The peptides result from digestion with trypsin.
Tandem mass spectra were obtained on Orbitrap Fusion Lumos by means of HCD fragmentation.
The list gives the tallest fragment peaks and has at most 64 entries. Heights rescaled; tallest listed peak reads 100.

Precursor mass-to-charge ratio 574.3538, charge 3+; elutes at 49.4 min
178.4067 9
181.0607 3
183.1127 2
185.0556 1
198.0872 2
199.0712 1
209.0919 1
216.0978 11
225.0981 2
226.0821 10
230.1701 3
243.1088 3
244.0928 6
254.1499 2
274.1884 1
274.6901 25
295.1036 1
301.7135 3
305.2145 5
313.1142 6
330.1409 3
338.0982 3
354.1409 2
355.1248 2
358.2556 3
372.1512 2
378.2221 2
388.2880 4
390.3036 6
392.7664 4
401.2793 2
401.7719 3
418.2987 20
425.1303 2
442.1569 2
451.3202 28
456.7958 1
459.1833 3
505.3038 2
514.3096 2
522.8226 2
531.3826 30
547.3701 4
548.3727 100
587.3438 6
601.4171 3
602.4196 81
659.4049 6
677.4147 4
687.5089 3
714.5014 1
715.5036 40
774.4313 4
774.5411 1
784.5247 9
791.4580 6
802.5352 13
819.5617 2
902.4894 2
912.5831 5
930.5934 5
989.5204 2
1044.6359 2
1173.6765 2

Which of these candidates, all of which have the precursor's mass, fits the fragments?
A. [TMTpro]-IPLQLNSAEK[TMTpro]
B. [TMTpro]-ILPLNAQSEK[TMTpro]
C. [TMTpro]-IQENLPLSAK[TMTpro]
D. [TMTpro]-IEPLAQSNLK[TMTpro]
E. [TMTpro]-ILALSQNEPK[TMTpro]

[TMTpro]-ILALSQNEPK[TMTpro], labeled E. Number of matched b and y ions: 2 for A, 3 for B, 2 for C, 2 for D and 13 for E.

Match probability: 99%
Ions assigned: y1 +K[TMTpro] (451.3202), y2 +P (548.3727), y2++ (274.6901), y3 +E (677.4147), y4 +N (791.4580), b1 +[TMTpro]-I (418.2987), b2 +L (531.3826), b3 +A (602.4196), b4 +L (715.5036), b5 +S (802.5352), b6 +Q (930.5934), b7 +N (1044.6359), b8 +E (1173.6765), y3-H2O (659.4049), y4-NH3 (774.4313), y5-NH3 (902.4894), y6-NH3 (989.5204), b5-H2O (784.5247), b6-H2O (912.5831), a1 (390.3036), a4 (687.5089), a5 (774.5411), int. SQ-H2O (198.0872), int. SQ (216.0978), int. NE-H2O (226.0821), int. QN (243.1088), int. NE (244.0928), int. SQN (330.1409), int. QNE-H2O (354.1409), int. QNE (372.1512), int. SQNE (459.1833), intact tag (305.2145)